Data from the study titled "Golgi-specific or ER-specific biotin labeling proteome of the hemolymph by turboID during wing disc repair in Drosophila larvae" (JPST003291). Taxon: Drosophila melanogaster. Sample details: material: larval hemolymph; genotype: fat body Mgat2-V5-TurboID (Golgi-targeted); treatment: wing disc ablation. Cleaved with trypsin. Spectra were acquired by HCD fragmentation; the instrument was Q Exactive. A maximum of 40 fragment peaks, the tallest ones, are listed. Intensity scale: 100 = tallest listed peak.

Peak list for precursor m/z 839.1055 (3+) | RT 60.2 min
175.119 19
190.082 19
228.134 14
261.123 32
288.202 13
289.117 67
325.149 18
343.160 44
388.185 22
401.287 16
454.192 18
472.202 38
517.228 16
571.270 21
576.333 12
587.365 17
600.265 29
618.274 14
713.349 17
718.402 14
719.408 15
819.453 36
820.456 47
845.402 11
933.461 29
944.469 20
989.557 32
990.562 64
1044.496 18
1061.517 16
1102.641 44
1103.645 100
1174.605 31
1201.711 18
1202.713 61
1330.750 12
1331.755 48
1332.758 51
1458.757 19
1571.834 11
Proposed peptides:
  (+26.02)-FDVETINVLGNIIQGNADSVDKK	probable
Modified residues: an acetaldehyde adduct on the N-terminus
Calculated monoisotopic mass: 2514.2966 Da
Protein: Larval serum protein 2 (Lsp2, Q24388)
Location: 345-367
Neutral mass: 2514.295 Da
Residues whose order the peaks leave open: F1-D2, I6-N7, G10-I12, G15-D18, S19-K23
Labelled peaks: 261.123 [a(2)], 289.117 [b(2)], 388.185 [b(3)], 517.228 [b(4)], 576.333 [y(5)], 600.265 [b(5)-H2O], 618.274 [b(5)], 713.349 [b(6)-H2O], 845.402 [b(7)], 933.461 [y(9)], 944.469 [b(8)], 1044.496 [y(10)-NH3], 1061.517 [y(10)], 1174.605 [y(11)], 1458.757 [y(14)], 1571.834 [y(15)]